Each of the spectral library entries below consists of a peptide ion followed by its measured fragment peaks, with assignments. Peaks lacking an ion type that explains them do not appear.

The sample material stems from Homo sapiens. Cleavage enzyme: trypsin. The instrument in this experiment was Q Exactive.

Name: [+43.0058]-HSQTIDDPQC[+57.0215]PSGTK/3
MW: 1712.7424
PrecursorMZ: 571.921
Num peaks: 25
129.1027 53 y1-H2O
130.0868 24 y1-NH3
147.1131 58 y1
153.0777 14 a1
181.0728 20 b1
229.1193 34 ID internal
231.0605 17 DD internal
240.1024 11 b4-H2O++
242.1134 20 PSG internal
249.1087 12 b4++
268.1049 19 b2
305.1830 49 y3
325.1531 25 y6++
343.1640 39 PSGT internal
379.1374 57 b3-NH3
392.2144 64 y4
429.1963 56 y8-NH3++
437.7099 292 y8++
479.1983 227 b4-H2O
489.2683 625 y5
497.2129 207 b4
649.3005 860 y6
760.3292 567 y7-NH3
840.3594 427 b7
874.4096 999 y8
Conf.: fairly high

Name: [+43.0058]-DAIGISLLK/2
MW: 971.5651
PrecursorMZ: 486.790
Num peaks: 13
147.1128 18 y1
159.0402 19 b1
202.0827 12 a2
230.0777 78 b2
240.1351 24 GIS-H2O internal
258.1455 33 GIS internal
260.1973 27 y2
343.1625 13 b3
371.2286 75 IGIS internal
373.2807 24 y3
460.3132 74 y4
573.3998 52 y5
630.4197 999 y6
Conf.: fairly high